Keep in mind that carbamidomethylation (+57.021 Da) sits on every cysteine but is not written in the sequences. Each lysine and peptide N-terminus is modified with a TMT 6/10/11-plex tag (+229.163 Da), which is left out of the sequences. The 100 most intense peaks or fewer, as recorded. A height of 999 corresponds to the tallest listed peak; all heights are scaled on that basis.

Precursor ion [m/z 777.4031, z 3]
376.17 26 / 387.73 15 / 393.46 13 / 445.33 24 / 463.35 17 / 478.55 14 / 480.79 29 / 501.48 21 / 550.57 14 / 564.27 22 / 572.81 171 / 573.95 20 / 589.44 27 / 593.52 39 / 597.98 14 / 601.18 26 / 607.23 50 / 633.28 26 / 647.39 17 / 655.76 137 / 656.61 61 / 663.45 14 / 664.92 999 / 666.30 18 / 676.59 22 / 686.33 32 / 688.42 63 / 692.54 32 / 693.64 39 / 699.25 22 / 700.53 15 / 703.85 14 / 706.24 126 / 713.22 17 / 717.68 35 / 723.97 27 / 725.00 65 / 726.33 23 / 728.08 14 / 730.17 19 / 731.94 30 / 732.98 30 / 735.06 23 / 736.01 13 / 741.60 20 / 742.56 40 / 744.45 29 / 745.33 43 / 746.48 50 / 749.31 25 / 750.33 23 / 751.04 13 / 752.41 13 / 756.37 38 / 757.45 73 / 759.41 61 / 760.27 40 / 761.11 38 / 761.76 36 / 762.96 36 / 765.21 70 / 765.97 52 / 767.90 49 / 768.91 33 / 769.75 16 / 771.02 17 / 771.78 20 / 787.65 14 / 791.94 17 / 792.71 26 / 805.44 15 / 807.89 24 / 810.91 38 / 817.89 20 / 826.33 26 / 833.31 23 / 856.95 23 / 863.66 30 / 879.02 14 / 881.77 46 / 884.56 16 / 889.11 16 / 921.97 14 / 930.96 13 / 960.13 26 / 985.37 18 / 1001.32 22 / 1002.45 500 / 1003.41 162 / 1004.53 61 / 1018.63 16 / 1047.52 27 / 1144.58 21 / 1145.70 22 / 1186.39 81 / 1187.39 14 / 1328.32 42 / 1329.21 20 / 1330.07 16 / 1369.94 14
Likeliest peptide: M[Oxidation]GPSSSPIPSPSPSPTDSK (0.99)
Mods: oxidation on M1
Theoretical neutral mass: 2329.1877 Da
Error: -0.1 ppm
Explained intensity: 45%
Backbone bonds with an ion: 5 of 18
Species: Mus musculus
Precursor neutral mass: 2329.187 Da
Identified fragments:
mz,ion
376.17,y1
1047.52,y8
1144.58,y9
572.81,y9^2+
664.92,y11^2+
856.95,y15^2+
1002.45,b8
1186.39,b10
655.76,y11-H2O^2+
1003.41,b8 isotope
1187.39,b10 isotope

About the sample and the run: The study covers Homo sapiens and Mus musculus. Sample details: material: hippocampus; tmt channels: Ubqln2 knockout and wild type littermates mixed; method: TMT10-plex SPS-MS3, Orbitrap Fusion; fraction: 7. The proteins were cleaved with trypsin. Fragmentation used: CID. MS2 resolution: low (0.5 m/z tolerance).